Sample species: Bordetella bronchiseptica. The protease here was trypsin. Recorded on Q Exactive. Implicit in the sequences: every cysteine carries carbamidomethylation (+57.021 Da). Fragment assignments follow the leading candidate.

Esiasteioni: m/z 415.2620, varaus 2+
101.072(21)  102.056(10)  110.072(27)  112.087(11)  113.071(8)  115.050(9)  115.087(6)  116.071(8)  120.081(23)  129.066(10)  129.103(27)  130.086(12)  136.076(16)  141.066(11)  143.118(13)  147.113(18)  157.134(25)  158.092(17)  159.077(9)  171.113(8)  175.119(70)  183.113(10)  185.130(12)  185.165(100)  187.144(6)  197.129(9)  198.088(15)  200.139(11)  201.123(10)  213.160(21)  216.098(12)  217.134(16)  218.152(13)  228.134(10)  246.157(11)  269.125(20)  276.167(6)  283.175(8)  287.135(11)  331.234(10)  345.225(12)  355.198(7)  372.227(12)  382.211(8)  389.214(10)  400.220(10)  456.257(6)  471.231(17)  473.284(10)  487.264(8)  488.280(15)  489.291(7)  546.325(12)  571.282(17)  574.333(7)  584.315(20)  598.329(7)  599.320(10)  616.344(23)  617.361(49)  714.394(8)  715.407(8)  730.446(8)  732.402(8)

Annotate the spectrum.
y1 +K at 147.11, y2 +A at 218.15, y3 +L at 331.23, y6 +GSA at 546.33, y7 +A at 617.36, y8 +L at 730.45, b2 +VL at 213.16, y1-H2O at 129.10, y1-NH3 at 130.09, y2-H2O at 200.14, y2-NH3 at 201.12, a2 at 185.17, int(AGS-H2O) at 198.09, int(AGS) at 216.10, int(AGSA) at 287.14

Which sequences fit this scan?
VLAGSALAK, probability 99%
Looks chimeric with: IVQVVDR (2+, m/z 414.75): y1 at 175.12, y3 at 389.21, y4 at 488.28, y5 at 616.34, y6 at 715.41